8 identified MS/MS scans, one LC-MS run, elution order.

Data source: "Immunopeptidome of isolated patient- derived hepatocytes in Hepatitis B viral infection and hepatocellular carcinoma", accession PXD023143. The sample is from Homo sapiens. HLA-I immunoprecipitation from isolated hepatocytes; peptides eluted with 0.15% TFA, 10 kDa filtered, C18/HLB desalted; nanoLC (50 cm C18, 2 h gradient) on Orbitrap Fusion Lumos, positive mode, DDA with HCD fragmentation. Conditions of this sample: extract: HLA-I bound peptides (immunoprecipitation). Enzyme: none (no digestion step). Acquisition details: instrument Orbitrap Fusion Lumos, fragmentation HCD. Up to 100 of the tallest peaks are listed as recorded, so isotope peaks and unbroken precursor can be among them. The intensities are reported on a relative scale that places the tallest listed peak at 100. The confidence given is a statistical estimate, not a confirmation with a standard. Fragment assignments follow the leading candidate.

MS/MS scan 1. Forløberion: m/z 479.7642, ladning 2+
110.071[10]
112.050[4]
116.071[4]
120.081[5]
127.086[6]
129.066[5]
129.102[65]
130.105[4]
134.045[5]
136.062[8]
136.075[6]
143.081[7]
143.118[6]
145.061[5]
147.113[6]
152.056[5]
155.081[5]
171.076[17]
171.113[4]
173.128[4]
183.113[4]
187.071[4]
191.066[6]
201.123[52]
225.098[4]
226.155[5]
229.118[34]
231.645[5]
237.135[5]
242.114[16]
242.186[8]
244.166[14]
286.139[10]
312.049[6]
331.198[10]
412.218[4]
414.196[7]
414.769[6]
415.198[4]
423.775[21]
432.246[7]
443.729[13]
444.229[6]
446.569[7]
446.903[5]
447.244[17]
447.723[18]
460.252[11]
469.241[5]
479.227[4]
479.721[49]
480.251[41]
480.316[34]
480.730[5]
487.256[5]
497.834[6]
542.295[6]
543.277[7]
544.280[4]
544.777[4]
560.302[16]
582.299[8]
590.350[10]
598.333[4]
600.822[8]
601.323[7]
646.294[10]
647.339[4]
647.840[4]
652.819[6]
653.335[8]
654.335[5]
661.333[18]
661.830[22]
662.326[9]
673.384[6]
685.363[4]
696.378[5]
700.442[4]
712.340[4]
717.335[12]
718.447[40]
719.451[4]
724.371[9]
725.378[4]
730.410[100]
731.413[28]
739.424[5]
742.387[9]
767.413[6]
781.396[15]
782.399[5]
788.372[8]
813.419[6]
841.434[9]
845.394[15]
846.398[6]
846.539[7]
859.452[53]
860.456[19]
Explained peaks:
331.198	y3
673.384	y6
730.410	y7
859.452	y8
229.118	b2
286.139	b3
841.434	b8
724.371	b7-H2O
412.218	b8-H2O++
201.123	a2
725.378	b7-H2O 13C
731.413	y7 13C
860.456	y8 13C
Putative peptide: VEGVDKNVV
P(correct): 0.95
Calculated mass: 957.5131 Da
Precursor error: +0.8 ppm

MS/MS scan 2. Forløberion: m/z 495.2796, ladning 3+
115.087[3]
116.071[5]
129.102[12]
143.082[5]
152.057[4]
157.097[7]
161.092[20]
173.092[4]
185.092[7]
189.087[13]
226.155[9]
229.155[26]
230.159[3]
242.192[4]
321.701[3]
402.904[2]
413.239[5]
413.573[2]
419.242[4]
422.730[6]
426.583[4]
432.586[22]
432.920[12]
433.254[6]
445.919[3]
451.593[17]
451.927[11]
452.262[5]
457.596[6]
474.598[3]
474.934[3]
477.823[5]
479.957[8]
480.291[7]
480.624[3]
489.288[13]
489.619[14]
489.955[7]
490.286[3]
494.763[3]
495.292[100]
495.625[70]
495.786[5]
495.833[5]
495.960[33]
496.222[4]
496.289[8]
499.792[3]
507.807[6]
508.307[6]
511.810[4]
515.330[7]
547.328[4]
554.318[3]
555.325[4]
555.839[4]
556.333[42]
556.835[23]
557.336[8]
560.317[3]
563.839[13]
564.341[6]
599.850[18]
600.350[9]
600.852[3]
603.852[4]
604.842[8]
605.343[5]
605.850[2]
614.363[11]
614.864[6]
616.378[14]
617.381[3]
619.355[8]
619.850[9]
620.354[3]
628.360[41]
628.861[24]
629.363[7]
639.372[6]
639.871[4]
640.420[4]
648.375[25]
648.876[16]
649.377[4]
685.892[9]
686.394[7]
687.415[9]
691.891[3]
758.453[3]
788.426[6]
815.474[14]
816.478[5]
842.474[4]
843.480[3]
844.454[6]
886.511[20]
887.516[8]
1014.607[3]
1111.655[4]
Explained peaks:
515.330	y5
616.378	y6
687.415	y7
758.453	y8
815.474	y9
886.511	y10
1014.607	y11
507.807	y11++
1111.655	y12
556.333	y12++
599.850	y13++
648.375	y14++
432.586	y14+++
691.891	y15++
189.087	b2
547.328	y12-H2O++
639.372	y14-H2O++
161.092	a2
496.289	internal PKAGAA
432.920	y14+++ 13C
433.254	y14+++ 13C2
508.307	y11++ 13C
556.835	y12++ 13C
557.336	y12++ 13C2
600.350	y13++ 13C
600.852	y13++ 13C2
617.381	y6 13C
639.871	y14-H2O++ 13C
648.876	y14++ 13C
649.377	y14++ 13C2
816.478	y9 13C
887.516	y10 13C
Putative peptide: TSPSPKAGAATGRIVA
P(correct): 0.99
Calculated mass: 1482.8154 Da
Precursor error: +1.0 ppm

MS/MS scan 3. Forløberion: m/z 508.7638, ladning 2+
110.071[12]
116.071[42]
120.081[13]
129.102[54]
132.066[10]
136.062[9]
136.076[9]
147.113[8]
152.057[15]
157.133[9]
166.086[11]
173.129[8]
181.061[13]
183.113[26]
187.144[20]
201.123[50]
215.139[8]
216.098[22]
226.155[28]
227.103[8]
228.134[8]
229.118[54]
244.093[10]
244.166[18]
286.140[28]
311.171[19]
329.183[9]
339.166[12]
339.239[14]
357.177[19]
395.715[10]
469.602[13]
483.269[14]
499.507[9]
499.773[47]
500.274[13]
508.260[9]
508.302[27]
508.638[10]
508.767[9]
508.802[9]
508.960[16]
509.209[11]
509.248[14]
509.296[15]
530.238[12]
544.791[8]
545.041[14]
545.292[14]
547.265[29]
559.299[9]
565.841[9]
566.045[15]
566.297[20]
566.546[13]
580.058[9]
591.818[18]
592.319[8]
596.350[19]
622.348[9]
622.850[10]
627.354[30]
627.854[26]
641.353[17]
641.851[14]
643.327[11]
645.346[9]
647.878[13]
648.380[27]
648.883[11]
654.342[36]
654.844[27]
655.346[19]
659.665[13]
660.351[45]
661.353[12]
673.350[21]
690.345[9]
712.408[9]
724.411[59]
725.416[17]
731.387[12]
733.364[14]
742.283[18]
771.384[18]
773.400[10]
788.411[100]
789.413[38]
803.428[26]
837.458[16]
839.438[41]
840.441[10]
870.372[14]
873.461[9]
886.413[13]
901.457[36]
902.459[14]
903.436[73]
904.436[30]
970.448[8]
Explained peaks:
116.071	y1
547.265	y4
660.351	y5
731.387	y6
788.411	y7
903.436	y8
229.118	b2
286.140	b3
357.177	b4
773.400	b7
901.457	b8
227.103	y2-NH3
483.269	y4-CH4SO
530.238	y4-NH3
596.350	y5-CH4SO
643.327	y5-NH3
724.411	y7-CH4SO
771.384	y7-NH3
839.438	y8-CH4SO
886.413	y8-NH3
339.166	b4-H2O
837.458	b8-CH4SO
201.123	a2
329.183	a4
873.461	a8
508.767	prec++
244.093	internal DGA
661.353	y5 13C
725.416	y7-CH4SO 13C
789.413	y7 13C
840.441	y8-CH4SO 13C
902.459	b8 13C
904.436	y8 13C
Putative peptide: LDGAIRM[Oxidation]QP
P(correct): 0.99
Calculated mass: 1015.5121 Da
Precursor error: +1.0 ppm

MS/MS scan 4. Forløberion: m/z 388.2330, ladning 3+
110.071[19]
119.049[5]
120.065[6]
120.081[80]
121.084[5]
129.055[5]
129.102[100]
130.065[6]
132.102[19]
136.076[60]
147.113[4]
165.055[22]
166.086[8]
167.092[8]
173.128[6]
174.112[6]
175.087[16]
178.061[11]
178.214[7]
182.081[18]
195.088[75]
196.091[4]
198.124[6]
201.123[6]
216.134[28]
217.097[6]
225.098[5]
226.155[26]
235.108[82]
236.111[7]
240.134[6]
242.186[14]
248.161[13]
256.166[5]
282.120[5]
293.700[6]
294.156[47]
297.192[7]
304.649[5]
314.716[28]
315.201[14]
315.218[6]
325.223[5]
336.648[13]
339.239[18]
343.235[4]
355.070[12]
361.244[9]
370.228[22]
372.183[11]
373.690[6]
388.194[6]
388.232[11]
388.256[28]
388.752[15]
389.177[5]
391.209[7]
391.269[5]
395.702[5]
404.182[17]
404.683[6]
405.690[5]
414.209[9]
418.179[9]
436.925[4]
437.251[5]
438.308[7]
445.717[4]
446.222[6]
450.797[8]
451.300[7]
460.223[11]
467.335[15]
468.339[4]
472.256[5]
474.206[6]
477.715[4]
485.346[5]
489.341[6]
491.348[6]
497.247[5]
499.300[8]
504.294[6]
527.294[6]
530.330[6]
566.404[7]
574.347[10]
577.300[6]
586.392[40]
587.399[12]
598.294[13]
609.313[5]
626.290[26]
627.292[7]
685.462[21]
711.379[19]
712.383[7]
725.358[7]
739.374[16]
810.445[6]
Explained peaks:
120.065	y1
248.161	y2
361.244	y3
489.341	y4
586.392	y5
293.700	y5++
685.462	y6
343.235	y6++
450.797	y8++
577.300	b5
460.223	b4-H2O
235.108	a2
388.232	prec+++
297.192	internal SKV-H2O
315.201	internal SKV
325.223	internal KVP
339.239	internal PKL
438.308	internal VPKL
467.335	internal PKLK
120.081	F immonium
121.084	F immonium 13C
236.111	a2 13C
451.300	y8++ 13C
468.339	internal PKLK 13C
587.399	y5 13C
Putative peptide: DFSKVPKLKT
P(correct): 0.99
Calculated mass: 1161.6758 Da
Precursor error: +1.2 ppm

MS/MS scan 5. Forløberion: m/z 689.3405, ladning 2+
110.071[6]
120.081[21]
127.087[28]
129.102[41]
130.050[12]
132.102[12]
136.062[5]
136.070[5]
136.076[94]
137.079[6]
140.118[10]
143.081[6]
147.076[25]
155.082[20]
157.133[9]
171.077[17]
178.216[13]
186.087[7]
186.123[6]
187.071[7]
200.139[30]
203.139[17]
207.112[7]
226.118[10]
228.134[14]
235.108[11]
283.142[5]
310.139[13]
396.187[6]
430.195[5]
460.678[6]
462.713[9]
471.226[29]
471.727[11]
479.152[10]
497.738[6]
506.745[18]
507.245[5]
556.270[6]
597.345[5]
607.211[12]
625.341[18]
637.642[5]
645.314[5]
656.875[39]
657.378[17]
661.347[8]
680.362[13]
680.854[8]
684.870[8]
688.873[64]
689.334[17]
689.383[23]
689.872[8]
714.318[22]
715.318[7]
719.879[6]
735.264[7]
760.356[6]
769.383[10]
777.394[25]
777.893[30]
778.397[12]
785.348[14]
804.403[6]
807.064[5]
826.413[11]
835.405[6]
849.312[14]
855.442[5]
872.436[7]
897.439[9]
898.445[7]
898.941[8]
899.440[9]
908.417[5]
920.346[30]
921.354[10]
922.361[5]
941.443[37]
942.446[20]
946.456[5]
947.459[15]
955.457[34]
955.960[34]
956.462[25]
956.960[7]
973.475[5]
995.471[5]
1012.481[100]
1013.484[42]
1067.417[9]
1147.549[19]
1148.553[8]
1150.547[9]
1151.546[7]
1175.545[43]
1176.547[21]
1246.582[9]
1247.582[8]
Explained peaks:
132.102	y1
203.139	y2
1150.547	y10
228.134	b2
826.413	b7
941.443	b8
471.226	b8++
1012.481	b9
506.745	b9++
1175.545	b10
1246.582	b11
462.713	b8-NH3++
497.738	b9-H2O++
200.139	a2
1147.549	a10
136.076	Y immonium
137.079	Y immonium 13C
471.727	b8++ 13C
507.245	b9++ 13C
942.446	b8 13C
1013.484	b9 13C
1148.553	a10 13C
1151.546	y10 13C
1176.547	b10 13C
1247.582	b11 13C
Putative peptide: NIARNEQDAYAI
P(correct): 0.98
Calculated mass: 1376.6684 Da
Precursor error: -1.4 ppm

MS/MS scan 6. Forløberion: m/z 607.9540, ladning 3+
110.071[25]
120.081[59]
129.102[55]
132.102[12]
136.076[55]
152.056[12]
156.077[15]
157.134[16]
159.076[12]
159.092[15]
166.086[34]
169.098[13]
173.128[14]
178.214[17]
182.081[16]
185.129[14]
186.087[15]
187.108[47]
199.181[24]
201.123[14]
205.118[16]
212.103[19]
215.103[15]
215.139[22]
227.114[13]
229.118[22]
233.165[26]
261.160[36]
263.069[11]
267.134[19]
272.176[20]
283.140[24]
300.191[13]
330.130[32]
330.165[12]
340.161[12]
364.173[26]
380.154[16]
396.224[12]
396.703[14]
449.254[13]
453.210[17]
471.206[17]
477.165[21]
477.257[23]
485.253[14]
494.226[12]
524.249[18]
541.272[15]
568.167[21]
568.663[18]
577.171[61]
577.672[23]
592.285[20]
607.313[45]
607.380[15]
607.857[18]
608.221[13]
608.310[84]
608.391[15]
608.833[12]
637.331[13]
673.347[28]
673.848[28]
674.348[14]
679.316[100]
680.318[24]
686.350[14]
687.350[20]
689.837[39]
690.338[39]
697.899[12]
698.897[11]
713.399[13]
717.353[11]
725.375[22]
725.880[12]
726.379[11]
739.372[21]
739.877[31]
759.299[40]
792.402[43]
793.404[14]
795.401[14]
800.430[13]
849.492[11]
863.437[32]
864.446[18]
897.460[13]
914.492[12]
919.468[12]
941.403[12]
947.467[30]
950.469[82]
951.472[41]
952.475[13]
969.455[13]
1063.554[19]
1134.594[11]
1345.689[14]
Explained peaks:
156.077	y1
227.114	y2
364.173	y3
477.257	y4
592.285	y5
679.316	y6
340.161	y6++
792.402	y7
396.703	y7++
863.437	y8
950.469	y9
1063.554	y10
1134.594	y11
1345.689	y13
673.347	y13++
215.103	b2
330.130	b3
477.165	b4
759.299	b7
941.403	b9-H2O
187.108	a2
283.140	internal PNA
396.224	internal PNAL
453.210	internal SDLH
110.071	H immonium
673.848	y13++ 13C
674.348	y13++ 13C2
680.318	y6 13C
793.404	y7 13C
864.446	y8 13C
951.472	y9 13C
952.475	y9 13C2
Putative peptide: VDDM[Oxidation]PNALSALSDLHAH
P(correct): 0.99
Calculated mass: 1820.8363 Da
Precursor error: +2.1 ppm

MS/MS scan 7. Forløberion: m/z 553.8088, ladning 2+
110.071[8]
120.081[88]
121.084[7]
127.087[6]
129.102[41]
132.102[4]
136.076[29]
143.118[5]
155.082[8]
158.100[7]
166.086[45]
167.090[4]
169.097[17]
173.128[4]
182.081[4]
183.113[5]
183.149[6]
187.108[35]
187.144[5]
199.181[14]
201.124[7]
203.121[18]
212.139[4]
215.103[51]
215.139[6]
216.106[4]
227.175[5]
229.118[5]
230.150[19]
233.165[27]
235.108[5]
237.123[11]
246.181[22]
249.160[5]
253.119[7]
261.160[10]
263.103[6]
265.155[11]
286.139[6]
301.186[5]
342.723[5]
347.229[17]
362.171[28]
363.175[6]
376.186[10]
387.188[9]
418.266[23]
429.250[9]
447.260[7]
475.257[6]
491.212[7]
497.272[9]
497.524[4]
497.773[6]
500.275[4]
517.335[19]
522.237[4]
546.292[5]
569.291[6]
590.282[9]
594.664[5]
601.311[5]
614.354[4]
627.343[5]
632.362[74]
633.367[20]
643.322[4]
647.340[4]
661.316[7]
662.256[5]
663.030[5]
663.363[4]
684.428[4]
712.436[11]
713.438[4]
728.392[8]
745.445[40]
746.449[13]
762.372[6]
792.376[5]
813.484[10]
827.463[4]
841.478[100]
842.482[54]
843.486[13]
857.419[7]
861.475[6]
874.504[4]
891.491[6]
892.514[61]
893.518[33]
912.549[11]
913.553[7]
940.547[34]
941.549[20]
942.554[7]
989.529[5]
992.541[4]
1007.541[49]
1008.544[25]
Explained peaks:
246.181	y2
347.229	y3
418.266	y4
517.335	y5
632.362	y6
745.445	y7
892.514	y8
1007.541	y9
215.103	b2
362.171	b3
475.257	b4
590.282	b5
989.529	b9
614.354	y6-H2O
874.504	y8-H2O
187.108	a2
447.260	a4
201.124	internal ID-CO
212.139	internal TK-H2O
229.118	internal ID
230.150	internal TK
233.165	internal FI-CO
235.108	internal DF-CO
261.160	internal FI
263.103	internal DF
286.139	internal DVA
301.186	internal ATK
376.186	internal DFI
387.188	internal DVAT
491.212	internal DFID
120.081	F immonium
121.084	F immonium 13C
216.106	b2 13C
363.175	b3 13C
633.367	y6 13C
746.449	y7 13C
893.518	y8 13C
1008.544	y9 13C
Putative peptide: VDFIDVATKV
P(correct): 0.99
Calculated mass: 1105.6019 Da
Precursor error: +1.0 ppm

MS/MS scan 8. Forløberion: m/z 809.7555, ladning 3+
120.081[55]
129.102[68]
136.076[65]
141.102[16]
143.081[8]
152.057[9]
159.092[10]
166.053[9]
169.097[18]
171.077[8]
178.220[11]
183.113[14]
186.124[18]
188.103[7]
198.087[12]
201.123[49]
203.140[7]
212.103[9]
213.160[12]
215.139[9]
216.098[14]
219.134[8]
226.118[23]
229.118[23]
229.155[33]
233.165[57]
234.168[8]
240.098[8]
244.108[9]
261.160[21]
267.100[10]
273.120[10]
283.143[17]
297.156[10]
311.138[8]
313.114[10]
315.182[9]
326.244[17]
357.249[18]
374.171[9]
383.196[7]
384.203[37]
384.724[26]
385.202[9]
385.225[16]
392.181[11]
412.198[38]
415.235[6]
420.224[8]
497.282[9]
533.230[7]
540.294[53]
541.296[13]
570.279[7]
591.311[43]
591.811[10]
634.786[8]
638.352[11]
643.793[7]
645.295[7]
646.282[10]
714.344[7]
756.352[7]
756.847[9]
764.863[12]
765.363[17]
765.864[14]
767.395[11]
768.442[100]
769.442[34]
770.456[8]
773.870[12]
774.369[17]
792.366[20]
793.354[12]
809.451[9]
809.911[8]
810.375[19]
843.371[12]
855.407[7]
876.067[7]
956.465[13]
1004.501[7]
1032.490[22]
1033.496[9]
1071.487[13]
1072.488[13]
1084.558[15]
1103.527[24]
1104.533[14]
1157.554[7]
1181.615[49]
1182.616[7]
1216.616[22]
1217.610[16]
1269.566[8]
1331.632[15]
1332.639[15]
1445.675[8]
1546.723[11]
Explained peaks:
229.155	y2
357.249	y3
768.442	y7
384.724	y7++
261.160	b2
1032.490	b9
1103.527	b10
1216.616	b11
1331.632	b12
1445.675	b13
1546.723	b14
773.870	b14++
540.294	y10-NH3++
415.235	b4-H2O
714.344	b13-H2O++
764.863	b14-H2O++
233.165	a2
1004.501	a9
226.118	internal PAG
412.198	internal PAGW
120.081	F immonium
136.076	Y immonium
159.092	W immonium
234.168	a2 13C
385.225	y7++ 13C
765.363	b14-H2O++ 13C
765.864	b14-H2O++ 13C2
769.442	y7 13C
774.369	b14++ 13C
1033.496	b9 13C
1104.533	b10 13C
1217.610	b11 13C
1332.639	b12 13C
Putative peptide: FITAQNHGYALDNTLPAGWKPL
P(correct): 0.90
Calculated mass: 2426.2383 Da
Precursor error: +2.6 ppm